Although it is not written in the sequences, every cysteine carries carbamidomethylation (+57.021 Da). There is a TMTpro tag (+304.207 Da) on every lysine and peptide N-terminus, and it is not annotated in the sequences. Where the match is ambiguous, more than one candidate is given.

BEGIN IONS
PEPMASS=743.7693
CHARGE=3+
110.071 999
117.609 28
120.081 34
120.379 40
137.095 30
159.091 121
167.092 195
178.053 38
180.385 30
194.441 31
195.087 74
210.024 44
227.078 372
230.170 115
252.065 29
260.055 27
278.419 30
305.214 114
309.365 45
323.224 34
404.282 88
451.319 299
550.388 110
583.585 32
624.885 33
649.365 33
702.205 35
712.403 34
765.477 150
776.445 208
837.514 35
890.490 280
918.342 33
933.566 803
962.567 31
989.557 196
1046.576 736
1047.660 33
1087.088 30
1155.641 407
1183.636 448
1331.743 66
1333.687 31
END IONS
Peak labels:
110.071 immonium H
933.566 y(7)+
1046.576 b(8)+
1183.636 b(9)+
1155.641 a(9)+
451.319 y(1)+
890.490 b(6)+
776.445 b(5)+
989.557 b(7)+
167.092 internal-GH-CO
765.477 y(5)+
305.214 whole tag
550.388 y(2)+
404.282 b(1)+
195.087 internal-GH
Interpretation: VGSLDNVGHLPAGGTVK
Probability: 0.99
PTMs: only the fixed ones
Theoretical neutral mass: 2228.2774 Da
Error: +3.9 ppm
Protein match: Microtubule-associated protein 4 (Map4, Q5M7W5)

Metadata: The sample was sourced from Rattus norvegicus. The sample: material: primary neurons. The proteins had been digested by trypsin. Measured on Orbitrap Exploris 480. Fragment m/z values are singly charged equivalents where a charge could be assigned, and as recorded otherwise.